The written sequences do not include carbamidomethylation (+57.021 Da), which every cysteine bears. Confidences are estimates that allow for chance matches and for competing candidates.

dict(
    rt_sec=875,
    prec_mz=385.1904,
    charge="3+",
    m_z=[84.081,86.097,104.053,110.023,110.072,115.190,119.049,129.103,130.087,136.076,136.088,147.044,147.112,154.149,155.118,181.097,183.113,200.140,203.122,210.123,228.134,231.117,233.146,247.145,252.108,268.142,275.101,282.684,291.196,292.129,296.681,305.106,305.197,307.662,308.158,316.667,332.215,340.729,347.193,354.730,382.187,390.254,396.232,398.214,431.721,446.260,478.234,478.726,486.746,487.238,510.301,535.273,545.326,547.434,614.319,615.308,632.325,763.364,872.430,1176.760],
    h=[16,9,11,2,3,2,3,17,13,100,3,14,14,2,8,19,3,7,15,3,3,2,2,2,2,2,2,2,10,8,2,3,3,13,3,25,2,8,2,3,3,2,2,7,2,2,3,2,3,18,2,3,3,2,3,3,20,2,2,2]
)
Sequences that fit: {"YQVMPHNHK": "near certain"}
Formula: C51H76N16O13S; Calculated mass: 1152.5498 Da; Share of listed intensity explained: 66%; Protein's organism: Psylliodes chrysocephalus
Matched peaks: Imm-K-NH3 = 84.081; Imm-M = 104.053; Imm-H = 110.072; y1-H2O = 129.103; y1-NH3 = 130.087; Imm-Y = 136.076; y1 = 147.112; internal QV-CO = 200.140; internal VM-CO = 203.122; internal QV = 228.134; internal VM = 231.117; internal HN = 252.108; y4²⁺ = 268.142; b2-NH3 = 275.101; b2 = 292.129; y5²⁺ = 316.667; y6²⁺ = 382.187; y3 = 398.214; y7²⁺ = 431.721; y8-NH3²⁺ = 487.238; y4 = 535.273; y5 = 632.325; y6 = 763.364

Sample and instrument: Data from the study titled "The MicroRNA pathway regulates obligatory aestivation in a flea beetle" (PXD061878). The sample was sourced from Psylliodes chrysocephalus. Recorded for this sample: material: whole body, adult females (pool of 4). The digest was prepared with trypsin. Note that the data were acquired on Q Exactive with HCD fragmentation.